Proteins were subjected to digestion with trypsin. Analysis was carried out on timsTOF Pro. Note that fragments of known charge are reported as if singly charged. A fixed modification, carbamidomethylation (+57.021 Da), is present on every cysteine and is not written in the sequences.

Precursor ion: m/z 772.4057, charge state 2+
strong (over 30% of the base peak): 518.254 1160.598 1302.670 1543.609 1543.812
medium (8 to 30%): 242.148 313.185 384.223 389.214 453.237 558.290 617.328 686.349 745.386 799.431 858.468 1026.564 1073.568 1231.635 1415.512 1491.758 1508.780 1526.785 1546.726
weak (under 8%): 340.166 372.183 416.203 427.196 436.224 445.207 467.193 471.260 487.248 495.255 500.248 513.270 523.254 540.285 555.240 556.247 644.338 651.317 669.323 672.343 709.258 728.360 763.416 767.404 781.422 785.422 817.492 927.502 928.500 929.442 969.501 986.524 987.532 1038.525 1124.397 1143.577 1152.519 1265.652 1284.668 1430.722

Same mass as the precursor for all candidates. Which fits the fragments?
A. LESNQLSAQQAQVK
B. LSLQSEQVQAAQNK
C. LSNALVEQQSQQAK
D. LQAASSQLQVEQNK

D, that is, LQAASSQLQVEQNK.

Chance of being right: 99%
Explained peaks: 389.214 y3, 518.254 y4, 617.328 y5, 745.386 y6, 858.468 y7, 986.524 y8, 1073.568 y9, 1160.598 y10, 1231.635 y11, 1302.670 y12, 1430.722 y13, 242.148 b2, 313.185 b3, 384.223 b4, 471.260 b5, 558.290 b6, 686.349 b7, 799.431 b8, 927.502 b9, 1026.564 b10, 372.183 y3-NH3, 500.248 y4-H2O, 728.360 y6-NH3, 969.501 y8-NH3, 1143.577 y10-NH3, 1284.668 y12-H2O, 453.237 b5-H2O, 540.285 b6-H2O, 669.323 b7-NH3, 781.422 b8-H2O, 1265.652 b12-H2O, 763.416 prec-H2O++, 1543.812 prec